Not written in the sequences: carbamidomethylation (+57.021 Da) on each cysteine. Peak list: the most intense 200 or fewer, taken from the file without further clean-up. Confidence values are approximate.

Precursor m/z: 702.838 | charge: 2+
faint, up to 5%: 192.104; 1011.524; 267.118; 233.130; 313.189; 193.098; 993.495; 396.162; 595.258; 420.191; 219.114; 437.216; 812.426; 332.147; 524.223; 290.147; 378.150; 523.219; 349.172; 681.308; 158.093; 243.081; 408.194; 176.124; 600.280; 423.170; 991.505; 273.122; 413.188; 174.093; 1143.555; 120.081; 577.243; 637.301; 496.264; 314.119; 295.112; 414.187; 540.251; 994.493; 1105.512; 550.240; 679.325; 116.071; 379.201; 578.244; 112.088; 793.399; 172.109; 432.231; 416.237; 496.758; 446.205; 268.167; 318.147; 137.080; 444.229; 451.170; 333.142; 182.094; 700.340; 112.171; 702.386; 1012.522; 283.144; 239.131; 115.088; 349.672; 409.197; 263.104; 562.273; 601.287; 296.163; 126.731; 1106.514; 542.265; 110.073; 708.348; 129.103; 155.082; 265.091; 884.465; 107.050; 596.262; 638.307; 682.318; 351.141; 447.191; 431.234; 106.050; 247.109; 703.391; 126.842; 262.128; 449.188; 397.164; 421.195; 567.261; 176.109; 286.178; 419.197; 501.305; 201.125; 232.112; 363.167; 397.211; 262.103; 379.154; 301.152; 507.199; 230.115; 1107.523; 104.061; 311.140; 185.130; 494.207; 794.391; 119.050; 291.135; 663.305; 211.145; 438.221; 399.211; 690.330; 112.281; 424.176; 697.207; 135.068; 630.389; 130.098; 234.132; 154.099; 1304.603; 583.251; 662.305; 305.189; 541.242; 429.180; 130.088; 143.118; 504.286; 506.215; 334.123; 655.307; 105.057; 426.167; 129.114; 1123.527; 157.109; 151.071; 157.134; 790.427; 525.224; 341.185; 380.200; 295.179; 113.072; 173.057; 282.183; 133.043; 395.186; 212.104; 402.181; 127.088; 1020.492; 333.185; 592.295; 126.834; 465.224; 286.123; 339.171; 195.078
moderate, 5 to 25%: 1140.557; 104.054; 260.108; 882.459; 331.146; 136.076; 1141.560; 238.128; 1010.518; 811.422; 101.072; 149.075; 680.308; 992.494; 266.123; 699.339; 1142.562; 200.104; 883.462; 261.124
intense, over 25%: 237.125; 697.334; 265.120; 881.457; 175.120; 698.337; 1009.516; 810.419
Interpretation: TYMQALPYFDR, confident
Cleavages seen: 9 of 10; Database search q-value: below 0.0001; Protein: Nuc2p (NUC2, Q5AH07); Position in protein: 143-153; Taxon: Candida albicans; Precursor neutral mass: 1403.661 Da; Order not fixed by the main ion series: T1-Y2
Explained peaks: [(175.120, "y1"), (290.147, "y2"), (437.216, "y3"), (600.280, "y4"), (697.334, "y5"), (349.172, "y5^2+"), (810.419, "y6"), (881.457, "y7"), (1009.516, "y8"), (1140.557, "y9"), (265.120, "b2"), (396.162, "b3"), (524.223, "b4"), (595.258, "b5"), (708.348, "b6"), (157.109, "y1-H2O"), (158.093, "y1-NH3"), (273.122, "y2-NH3"), (420.191, "y3-NH3"), (583.251, "y4-NH3"), (679.325, "y5-H2O"), (680.308, "y5-NH3"), (793.399, "y6-NH3"), (432.231, "y7-H2O^2+"), (991.505, "y8-H2O"), (992.494, "y8-NH3"), (1123.527, "y9-NH3"), (562.273, "y9-NH3^2+"), (247.109, "b2-H2O"), (378.150, "b3-H2O"), (507.199, "b4-NH3"), (577.243, "b5-H2O"), (690.330, "b6-H2O"), (237.125, "a2"), (567.261, "a5"), (157.134, "AL-CO internal"), (172.109, "QA-CO internal"), (185.130, "AL internal"), (200.104, "QA internal"), (211.145, "LP internal"), (232.112, "MQ-CO internal"), (233.130, "PY-CO internal"), (260.108, "MQ internal"), (261.124, "PY internal"), (263.104, "FD internal"), (267.118, "YM-CO internal"), (282.183, "ALP internal"), (283.144, "YF-CO internal"), (295.112, "YM internal"), (311.140, "YF internal"), (313.189, "QAL internal"), (331.146, "MQA internal"), (408.194, "PYF internal"), (423.170, "YMQ internal"), (426.167, "YFD internal"), (444.229, "MQAL internal"), (494.207, "YMQA internal"), (523.219, "PYFD internal"), (101.072, "imm(Q)"), (104.054, "imm(M)"), (112.088, "imm(R-NH3)"), (120.081, "imm(F)"), (129.114, "imm(R)"), (136.076, "imm(Y)"), (105.057, "imm(M) isotope"), (137.080, "imm(Y) isotope"), (176.124, "y1 isotope"), (234.132, "PY-CO internal isotope"), (238.128, "a2 isotope"), (239.131, "a2 2nd isotope"), (262.128, "PY internal isotope"), (266.123, "b2 isotope"), (332.147, "MQA internal isotope"), (349.672, "y5^2+ isotope"), (379.154, "b3-H2O isotope"), (397.164, "b3 isotope"), (409.197, "PYF internal isotope"), (421.195, "y3-NH3 isotope"), (424.176, "YMQ internal isotope"), (438.221, "y3 isotope"), (525.224, "b4 isotope"), (578.244, "b5-H2O isotope"), (596.262, "b5 isotope"), (601.287, "y4 isotope"), (681.308, "y5-NH3 isotope"), (682.318, "y5-NH3 2nd isotope"), (698.337, "y5 isotope"), (699.339, "y5 2nd isotope"), (700.340, "y5 3rd isotope"), (811.422, "y6 isotope"), (812.426, "y6 2nd isotope"), (882.459, "y7 isotope"), (883.462, "y7 2nd isotope"), (884.465, "y7 3rd isotope"), (993.495, "y8-NH3 isotope"), (994.493, "y8-NH3 2nd isotope"), (1010.518, "y8 isotope"), (1011.524, "y8 2nd isotope"), (1012.522, "y8 3rd isotope"), (1141.560, "y9 isotope"), (1142.562, "y9 2nd isotope")]

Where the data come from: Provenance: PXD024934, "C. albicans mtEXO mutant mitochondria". The specimen is from Candida albicans. The sample: material: isolated mitochondria; extract: FASP trypsin digest. The protease used was trypsin. MS2 spectra: HCD, acquired on LTQ Orbitrap Elite.